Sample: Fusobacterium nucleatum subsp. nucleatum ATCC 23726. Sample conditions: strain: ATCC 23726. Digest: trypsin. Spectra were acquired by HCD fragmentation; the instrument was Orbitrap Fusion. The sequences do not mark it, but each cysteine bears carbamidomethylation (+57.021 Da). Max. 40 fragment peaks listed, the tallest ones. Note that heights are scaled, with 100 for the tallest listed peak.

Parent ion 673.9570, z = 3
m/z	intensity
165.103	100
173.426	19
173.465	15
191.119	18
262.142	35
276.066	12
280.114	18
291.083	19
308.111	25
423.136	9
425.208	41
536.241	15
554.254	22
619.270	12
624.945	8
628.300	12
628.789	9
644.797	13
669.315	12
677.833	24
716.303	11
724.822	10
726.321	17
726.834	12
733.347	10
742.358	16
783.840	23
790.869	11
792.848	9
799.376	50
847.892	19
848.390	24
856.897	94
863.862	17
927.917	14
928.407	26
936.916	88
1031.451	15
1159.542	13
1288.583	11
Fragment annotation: y2 +DK = 262.14, y3 +Y = 425.21, y4 +E = 554.25, y9^2 = 628.30, y10^2 +V = 677.83, y11^2 +E = 742.36, y12^2 +N = 799.38, y13^2 +D = 856.90, y14^2 +C = 936.92, y14^3 = 624.95, b2 +FC = 308.11, b3 +D = 423.14, y4-18 = 536.24, y10-17^2 = 669.32, y11-18^2 = 733.35, y12-17^2 = 790.87, y13-18^2 = 847.89, y13-17^2 = 848.39, y14-17^2 = 928.41, b11-18^2 = 724.82, a2 = 280.11, int. CD = 276.07
Plausible peptides:
* FCDNEVREQCKEYDK, probability 99%
Modified residues: only the fixed ones
Molecular formula: C83H126N24O31S2
Calculated monoisotopic mass: 2018.8462 Da
Precursor error: +1.5 ppm
Intensity explained: 63%
Protein match: Acyl-CoA dehydrogenase, C-terminal domain protein (acdA, D5REL3)
Neutral mass: 2018.849 Da
Stretches of unproven order: R7-K11, D14-K15